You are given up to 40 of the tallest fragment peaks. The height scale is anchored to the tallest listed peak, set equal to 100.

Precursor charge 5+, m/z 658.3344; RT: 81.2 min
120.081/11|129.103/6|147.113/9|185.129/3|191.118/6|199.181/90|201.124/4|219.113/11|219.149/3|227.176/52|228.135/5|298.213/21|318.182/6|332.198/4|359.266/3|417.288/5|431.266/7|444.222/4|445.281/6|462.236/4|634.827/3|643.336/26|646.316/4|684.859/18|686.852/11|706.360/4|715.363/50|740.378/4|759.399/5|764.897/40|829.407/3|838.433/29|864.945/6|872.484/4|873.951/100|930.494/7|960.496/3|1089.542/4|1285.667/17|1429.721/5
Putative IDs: {"LNSEGKLEQTVSMATTTQPMTQHLHITYK": "60%", "anything else": "40%"}
Measured neutral mass: 3286.636 Da
Annotation:
- 129.103: y_1-H2O+
- 147.113: y_1+
- 228.135: b_2+
- 634.827: b_12-H2O++
- 684.859: y_11++
- 740.378: y_12-NH3++

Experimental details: The sample comes from Mus musculus. The digestion used trypsin. Instrument: Q Exactive HF-X; fragmentation: HCD.